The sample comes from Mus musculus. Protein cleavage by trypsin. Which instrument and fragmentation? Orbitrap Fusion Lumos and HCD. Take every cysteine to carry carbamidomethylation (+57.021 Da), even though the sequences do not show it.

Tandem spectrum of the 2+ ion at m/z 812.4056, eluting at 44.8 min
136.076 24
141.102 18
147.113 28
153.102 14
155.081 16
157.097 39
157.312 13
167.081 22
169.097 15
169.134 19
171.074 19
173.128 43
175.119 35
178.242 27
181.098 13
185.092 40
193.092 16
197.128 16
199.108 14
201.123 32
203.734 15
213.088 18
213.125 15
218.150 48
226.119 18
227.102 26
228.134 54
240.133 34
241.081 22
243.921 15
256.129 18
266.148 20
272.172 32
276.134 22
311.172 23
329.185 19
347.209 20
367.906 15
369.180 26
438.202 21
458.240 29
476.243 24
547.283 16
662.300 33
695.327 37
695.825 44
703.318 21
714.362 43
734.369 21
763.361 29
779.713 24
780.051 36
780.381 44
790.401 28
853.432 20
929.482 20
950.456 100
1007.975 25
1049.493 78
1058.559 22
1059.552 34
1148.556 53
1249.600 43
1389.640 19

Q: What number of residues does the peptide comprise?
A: Its length is 15 residues.

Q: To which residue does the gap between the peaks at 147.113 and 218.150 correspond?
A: Measured gap 71.037 versus residue mass 71.037: a match to alanine (A).

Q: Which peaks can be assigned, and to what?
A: 147.11 -> y1 +K, 218.15 -> y2 +A, 662.30 -> y6, 790.40 -> y7 +K, 1049.49 -> y9 +VC, 1249.60 -> y11 +TV, 734.37 -> y13++ +AF, 157.10 -> b2 +VG, 228.13 -> b3 +A, 476.24 -> b5 +FT, 1148.56 -> b11, 201.12 -> y2-NH3, 329.19 -> y3-H2O, 458.24 -> b5-H2O, 1389.64 -> b13-NH3, 695.33 -> b13-NH3++, 276.13 -> internal-GAF, 695.83 -> b13-NH3++ M+1

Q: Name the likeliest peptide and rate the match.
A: {"VGAFTVVCKDAEEAK": "99%"}

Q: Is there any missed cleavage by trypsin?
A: 1: after K9.